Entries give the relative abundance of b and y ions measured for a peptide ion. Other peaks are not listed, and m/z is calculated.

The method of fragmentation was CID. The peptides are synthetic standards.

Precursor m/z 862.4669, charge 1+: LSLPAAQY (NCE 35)
310.140 30 [y2] | 381.177 20 [y3] | 482.297 30 [b5] | 549.267 999 [y5] | 553.334 120 [b6] | 662.351 200 [y6] | 681.393 280 [b7] | 749.383 20 [y7]

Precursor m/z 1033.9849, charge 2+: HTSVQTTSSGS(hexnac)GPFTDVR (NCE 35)
326.146 30 [b3] | 389.214 120 [y3] | 425.214 110 [b4] | 490.262 90 [y4] | 553.273 240 [b5] | 613.288 20 [y10(2+)] | 637.330 50 [y5] | 654.321 90 [b6] | 656.804 30 [y11(2+)] | 667.297 20 [b12(2+)] |
734.383 220 [y6] | 755.368 190 [b7] | 757.852 20 [y13(2+)] | 789.358 30 [b14(2+)] | 791.405 460 [y7] | 842.400 230 [b8] | 871.416 20 [y15(2+)] | 914.932 999 [y16(2+)] | 929.432 200 [b9] | 946.929 80 [b17(2+)] |
965.455 60 [y17(2+)] | 986.454 140 [b10] | 1081.516 40 [y8] | 1225.570 230 [y10] | 1276.565 130 [b11] | 1312.602 400 [y11] | 1333.587 100 [b12] | 1413.649 130 [y12] | 1430.639 10 [b13] | 1514.697 260 [y13] |
1577.708 60 [b14] | 1642.755 370 [y14] | 1678.755 40 [b15] | 1741.824 70 [y15] | 1793.782 689 [b16] | 1828.856 240 [y16] | 1892.851 50 [b17]

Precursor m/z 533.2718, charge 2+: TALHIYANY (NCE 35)
173.092 20 [b2] | 182.081 300 [y1] | 296.124 260 [y2] | 350.195 40 [b6(2+)] | 367.161 160 [y3] | 385.713 10 [b7(2+)] | 423.235 70 [b4] | 442.735 310 [b8(2+)] | 643.309 30 [y5] | 699.382 310 [b6] |
770.420 509 [b7] | 780.367 20 [y6] | 884.462 999 [b8] | 893.452 90 [y7]

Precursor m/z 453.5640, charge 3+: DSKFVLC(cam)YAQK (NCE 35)
147.113 48 [y1] | 203.066 71 [b2] | 255.140 95 [y4(2+)] | 275.171 166 [y2] | 335.155 428 [y5(2+)] | 346.208 595 [y3] | 391.697 238 [y6(2+)] | 425.710 951 [b7(2+)] | 478.230 24 [b4] | 507.242 95 [b8(2+)] |
509.272 999 [y4] | 514.765 48 [y8(2+)] | 542.760 95 [b9(2+)] | 577.298 404 [b5] | 578.813 333 [y9(2+)] | 606.790 71 [b10(2+)] | 622.329 71 [y10(2+)] | 669.302 500 [y5] | 690.382 166 [b6] | 782.387 48 [y6] |
850.413 48 [b7]

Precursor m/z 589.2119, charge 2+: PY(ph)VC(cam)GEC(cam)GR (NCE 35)
232.140 40 [y2] | 261.110 10 [y4(2+)] | 341.090 689 [b2] | 392.171 290 [y3] | 440.158 310 [b3] | 521.214 80 [y4] | 540.686 60 [y8(2+)] | 578.235 490 [y5] | 600.189 120 [b4] | 657.210 30 [b5] |
738.266 709 [y6] | 786.253 110 [b6] | 837.334 999 [y7] | 946.283 30 [b7] | 1003.305 10 [b8] | 1080.364 180 [y8]

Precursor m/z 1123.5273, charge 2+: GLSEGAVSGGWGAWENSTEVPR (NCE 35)
371.240 180 [y3] | 387.187 20 [b4] | 444.209 40 [b5] | 500.283 100 [y4] | 515.246 40 [b6] | 601.330 180 [y5] | 614.314 140 [b7] | 623.297 30 [y11(2+)] | 688.362 230 [y6] | 701.346 190 [b8] |
716.336 50 [y12(2+)] | 744.847 60 [y13(2+)] | 758.368 70 [b9] | 773.358 50 [y14(2+)] | 802.405 500 [y7] | 815.389 90 [b10] | 816.874 90 [y15(2+)] | 866.408 110 [y16(2+)] | 901.926 130 [y17(2+)] | 930.437 180 [y18(2+)] |
931.448 599 [y8] | 994.958 150 [y19(2+)] | 1001.469 450 [b11] | 1038.474 330 [y20(2+)] | 1058.490 160 [b12] | 1095.016 90 [y21(2+)] | 1117.527 220 [y9] | 1129.527 30 [b13] | 1188.564 320 [y10] | 1245.586 929 [y11] |
1315.607 140 [b14] | 1431.665 230 [y12] | 1444.649 160 [b15] | 1488.687 230 [y13] | 1545.708 569 [y14] | 1558.692 100 [b16] | 1632.740 999 [y15] | 1645.724 70 [b17] | 1731.808 160 [y16] | 1746.772 30 [b18] |
1802.846 110 [y17] | 1859.867 80 [y18] | 1875.814 140 [b19] | 1974.883 460 [b20]

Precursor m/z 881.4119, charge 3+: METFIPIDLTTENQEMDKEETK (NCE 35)
362.138 20 [b3] | 509.206 10 [b4] | 622.291 60 [b5] | 634.341 10 [y5] | 741.325 10 [y12(2+)] | 791.849 30 [y13(2+)] | 832.427 20 [b7] | 848.391 20 [y14(2+)] | 905.904 10 [y15(2+)] | 1010.973 999 [y17(2+)] |
1067.515 160 [y18(2+)] | 1068.995 40 [b18(2+)] | 1141.049 130 [y19(2+)] | 1191.573 320 [y20(2+)] | 1248.562 10 [b21(2+)] | 1256.094 30 [y21(2+)]

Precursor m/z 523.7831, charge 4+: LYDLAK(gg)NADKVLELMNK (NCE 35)
253.144 20 [y4(2+)] | 261.156 40 [y2] | 277.155 100 [b2] | 374.207 40 [y6(2+)] | 387.550 10 [y10(3+)] | 392.196 160 [y3] | 409.724 40 [b6(2+)] | 425.564 10 [y11(3+)] | 449.242 30 [b11(3+)] | 466.745 20 [b7(2+)] |
486.937 60 [b12(3+)] | 487.789 50 [y8(2+)] | 502.264 30 [b8(2+)] | 505.280 180 [y4] | 506.277 270 [y12(3+)] | 529.956 50 [y13(3+)] | 545.302 190 [y9(2+)] | 567.650 190 [y14(3+)] | 576.303 70 [b5] | 580.821 190 [y10(2+)] |
605.993 999 [y15(3+)] | 623.825 10 [b10(2+)] | 634.323 200 [y5] | 637.842 500 [y11(2+)] | 649.340 10 [b16(3+)] | 660.347 509 [y16(3+)] | 673.359 110 [b11(2+)] | 729.901 30 [b12(2+)] | 747.407 90 [y6] | 758.911 40 [y12(2+)] |
794.430 170 [y13(2+)] | 818.441 10 [b6] | 846.475 10 [y7] | 850.972 10 [y14(2+)]

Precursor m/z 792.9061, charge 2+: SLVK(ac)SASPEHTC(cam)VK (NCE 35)
246.181 20 [y2] | 300.192 50 [b3] | 406.212 80 [y3] | 406.729 10 [b8(2+)] | 470.297 140 [b4] | 471.251 20 [b9(2+)] | 479.227 20 [y8(2+)] | 507.260 180 [y4] | 539.780 50 [b10(2+)] | 557.329 70 [b5] |
558.261 30 [y10(2+)] | 590.304 10 [b11(2+)] | 628.366 50 [b6] | 643.314 490 [y11(2+)] | 644.318 180 [y5] | 670.319 40 [b12(2+)] | 692.848 559 [y12(2+)] | 715.398 90 [b7] | 719.853 20 [b13(2+)] | 749.390 40 [y13(2+)] |
773.361 40 [y6] | 870.414 999 [y7] | 941.494 30 [b9] | 957.446 759 [y8] | 1028.483 529 [y9] | 1078.553 160 [b10] | 1115.515 969 [y10] | 1179.600 90 [b11] | 1285.620 240 [y11] | 1339.631 60 [b12] |
1384.689 50 [y12] | 1438.699 170 [b13]

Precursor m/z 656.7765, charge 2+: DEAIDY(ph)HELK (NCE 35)
245.077 340 [b2] | 260.197 100 [y2] | 316.114 350 [b3] | 385.168 40 [y5(2+)] | 389.239 30 [y3] | 429.198 50 [b4] | 442.681 80 [y6(2+)] | 462.660 240 [b7(2+)] | 499.223 240 [y7(2+)] | 526.298 160 [y4] |
527.182 40 [b8(2+)] | 534.742 899 [y8(2+)] | 544.225 60 [b5] | 583.724 60 [b9(2+)] | 599.263 220 [y9(2+)] | 769.328 270 [y5] | 787.255 20 [b6] | 884.355 999 [y6] | 924.313 40 [b7] | 997.439 330 [y7] |
1053.356 140 [b8] | 1068.476 170 [y8] | 1166.440 210 [b9]

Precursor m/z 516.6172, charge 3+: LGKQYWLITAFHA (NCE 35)
187.595 30 [y3(2+)] | 227.114 80 [y2] | 273.637 50 [y5(2+)] | 299.208 50 [b3] | 330.179 190 [y6(2+)] | 374.182 140 [y3] | 386.721 80 [y7(2+)] | 388.708 220 [b6(2+)] | 427.266 70 [b4] | 445.219 999 [y4] |
479.761 90 [y8(2+)] | 501.792 509 [b8(2+)] | 546.267 809 [y5] | 552.316 120 [b9(2+)] | 561.293 10 [y9(2+)] | 587.835 60 [b10(2+)] | 590.330 120 [b5] | 625.322 60 [y10(2+)] | 659.351 729 [y6] | 661.369 70 [b11(2+)] |
689.369 40 [y11(2+)] | 717.880 140 [y12(2+)] | 729.898 20 [b12(2+)] | 772.435 180 [y7] | 776.409 130 [b6] | 889.493 210 [b7] | 1002.577 20 [b8]

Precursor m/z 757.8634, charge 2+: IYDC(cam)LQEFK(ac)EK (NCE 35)
276.155 90 [y2] | 277.155 120 [b2] | 392.182 120 [b3] | 446.261 310 [y3] | 552.212 110 [b4] | 562.276 40 [y8(2+)] | 593.329 450 [y4] | 619.790 210 [y9(2+)] | 620.289 40 [b9(2+)] | 665.296 220 [b5] |
684.811 20 [b10(2+)] | 701.321 250 [y10(2+)] | 722.372 619 [y5] | 793.355 230 [b6] | 850.430 709 [y6] | 922.398 200 [b7] | 963.515 310 [y7] | 1069.466 190 [b8] | 1123.545 320 [y8] | 1238.572 999 [y9] |
1239.571 300 [b9] | 1368.614 140 [b10] | 1401.635 40 [y10]